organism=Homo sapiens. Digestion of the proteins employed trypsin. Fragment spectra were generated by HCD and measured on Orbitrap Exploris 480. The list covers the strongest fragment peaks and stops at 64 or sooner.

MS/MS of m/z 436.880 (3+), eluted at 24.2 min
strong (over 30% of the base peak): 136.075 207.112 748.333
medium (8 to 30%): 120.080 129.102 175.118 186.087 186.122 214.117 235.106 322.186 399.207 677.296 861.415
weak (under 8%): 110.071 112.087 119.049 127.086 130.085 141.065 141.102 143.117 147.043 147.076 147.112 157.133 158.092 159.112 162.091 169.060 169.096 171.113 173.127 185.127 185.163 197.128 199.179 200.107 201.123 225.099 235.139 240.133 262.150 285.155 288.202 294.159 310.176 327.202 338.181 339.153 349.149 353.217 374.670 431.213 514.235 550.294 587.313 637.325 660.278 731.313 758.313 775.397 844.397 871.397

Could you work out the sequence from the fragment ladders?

Taking the precursor at m/z 436.880 with its charge of 3+, we get a neutral mass of 1307.618 Da.

y ions: C-terminus first, starting mass water plus a proton (19.018):
y1 175.118: +156.100 = R
y2 262.150: +87.032 = S
y3 399.207: +137.057 = H
y4 514.235: +115.028 = D
y5 677.296: +163.061 = Y
y6 748.333: +71.037 = A
y7 861.415: +113.082 = L/I
From: last y ion; to: whole peptide (MH+); difference: 447.21 = a gap (residues unknown)

b series | from N-terminus | start H+ (1.007):
b2 235.106: +234.099 = a gap that may be A + Y, or F + S, or H + P (this step gives no order)
b3 349.149: +114.043 = N

Given the precursor mass, the b ion at 349.149 and the y ion at 861.415 break bonds that are 99.07 apart: V

From these steps alone: (234.099 Da)NVLAYDHSR. Read L as L or I.

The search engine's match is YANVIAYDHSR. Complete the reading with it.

234.099: YA, 234.100 by calculation
Whole peptide: calculated 1307.626 Da, measured 1307.618.

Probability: 99%
Peak annotations: 175.118 is y1, 262.150 is y2, 399.207 is y3, 200.107 is y3++, 514.235 is y4, 677.296 is y5, 339.153 is y5++, 748.333 is y6, 374.670 is y6++, 861.415 is y7, 431.213 is y7++, 235.106 is b2, 349.149 is b3, 158.092 is y1-NH3, 731.313 is y6-NH3, 844.397 is y7-NH3, 207.112 is a2, 157.133 is internal IA-CO, 185.127 is internal IA, 186.087 is internal AN, 186.122 is internal NV-CO, 214.117 is internal NV, 225.099 is internal HS, 285.155 is internal ANV, 327.202 is internal NVI, 110.071 is immonium H, 112.087 is immonium R-NH3, 136.075 is immonium Y